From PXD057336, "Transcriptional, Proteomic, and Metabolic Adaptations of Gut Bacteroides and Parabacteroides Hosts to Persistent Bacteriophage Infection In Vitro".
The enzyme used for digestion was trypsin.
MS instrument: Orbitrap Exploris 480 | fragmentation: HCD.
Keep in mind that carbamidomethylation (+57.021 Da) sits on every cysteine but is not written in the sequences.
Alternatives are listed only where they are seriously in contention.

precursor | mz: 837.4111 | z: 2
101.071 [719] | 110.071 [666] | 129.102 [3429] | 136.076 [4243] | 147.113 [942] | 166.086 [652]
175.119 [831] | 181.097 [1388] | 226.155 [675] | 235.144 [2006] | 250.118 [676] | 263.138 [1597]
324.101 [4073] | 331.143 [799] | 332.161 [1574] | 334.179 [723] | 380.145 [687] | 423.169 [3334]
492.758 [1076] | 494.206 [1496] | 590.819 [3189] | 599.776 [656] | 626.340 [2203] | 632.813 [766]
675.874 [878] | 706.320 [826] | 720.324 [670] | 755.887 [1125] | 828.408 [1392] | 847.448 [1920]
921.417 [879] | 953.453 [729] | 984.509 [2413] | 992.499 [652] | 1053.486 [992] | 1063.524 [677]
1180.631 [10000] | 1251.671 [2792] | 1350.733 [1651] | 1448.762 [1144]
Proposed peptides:
- YCVAPVHSLEEITR - 90%
Mods: only the fixed ones
Mass error: -9.9 ppm
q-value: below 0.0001
Annotation:
101.071 [719] (?) | 110.071 [666] (immonium H) | 129.102 [3429] (?) | 136.076 [4243] (immonium Y) | 147.113 [942] (?) | 166.086 [652] (?)
175.119 [831] (y1) | 181.097 [1388] (?) | 226.155 [675] (?) | 235.144 [2006] (?) | 250.118 [676] (?) | 263.138 [1597] (?)
324.101 [4073] (b2) | 331.143 [799] (int. CVA) | 332.161 [1574] (?) | 334.179 [723] (?) | 380.145 [687] (?) | 423.169 [3334] (b3)
492.758 [1076] (y8^2) | 494.206 [1496] (b4) | 590.819 [3189] (y10^2) | 599.776 [656] (?) | 626.340 [2203] (y11^2) | 632.813 [766] (?)
675.874 [878] (y12^2) | 706.320 [826] (?) | 720.324 [670] (?) | 755.887 [1125] (y13^2) | 828.408 [1392] (prec-H2O^2) | 847.448 [1920] (y7)
921.417 [879] (?) | 953.453 [729] (?) | 984.509 [2413] (y8) | 992.499 [652] (?) | 1053.486 [992] (?) | 1063.524 [677] (?)
1180.631 [10000] (y10) | 1251.671 [2792] (y11) | 1350.733 [1651] (y12) | 1448.762 [1144] (?)